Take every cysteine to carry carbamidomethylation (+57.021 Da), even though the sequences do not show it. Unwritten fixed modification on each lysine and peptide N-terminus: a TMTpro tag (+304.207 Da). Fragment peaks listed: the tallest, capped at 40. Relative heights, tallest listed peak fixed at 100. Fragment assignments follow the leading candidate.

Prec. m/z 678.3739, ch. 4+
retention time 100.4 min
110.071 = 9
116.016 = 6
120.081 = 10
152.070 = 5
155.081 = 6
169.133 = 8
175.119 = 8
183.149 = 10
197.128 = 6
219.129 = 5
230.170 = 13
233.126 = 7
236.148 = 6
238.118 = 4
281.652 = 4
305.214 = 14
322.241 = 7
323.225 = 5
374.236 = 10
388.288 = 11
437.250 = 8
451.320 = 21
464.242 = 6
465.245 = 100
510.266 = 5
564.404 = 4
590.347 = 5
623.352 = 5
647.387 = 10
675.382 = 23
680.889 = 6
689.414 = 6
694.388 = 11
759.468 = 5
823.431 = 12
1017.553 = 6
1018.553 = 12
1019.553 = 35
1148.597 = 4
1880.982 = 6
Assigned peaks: 175.119 (y1); 510.266 (y4); 623.352 (y5); 694.388 (y6); 823.431 (y7); 1019.553 (y9); 1148.597 (y10); 1018.553 (y16^2+); 465.245 (b1); 675.382 (b3); 437.250 (a1); 647.387 (a3); 155.081 (int(PG)); 169.133 (int(PV-28)); 197.128 (int(PV)); 759.468 (int(PGTAK)); 120.081 (immonium F); 305.214 (tag ion)
Peptide matches: {"CPLPGTAKEEPVEALTFSR": "99%"}
Bond coverage: 9 of 18 | Protein match: Isoform 3 of Latent-transforming growth factor beta-binding protein 1 (LTBP1, Q14766-3) | Location: 391-409 | Taxon: Homo sapiens | Measured neutral mass: 2709.466 Da

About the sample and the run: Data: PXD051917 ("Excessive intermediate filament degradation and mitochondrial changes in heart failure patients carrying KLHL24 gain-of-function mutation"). Sample source (organism): Homo sapiens. The protein sample was treated with trypsin for digestion. Acquisition: HCD on Orbitrap Exploris 480.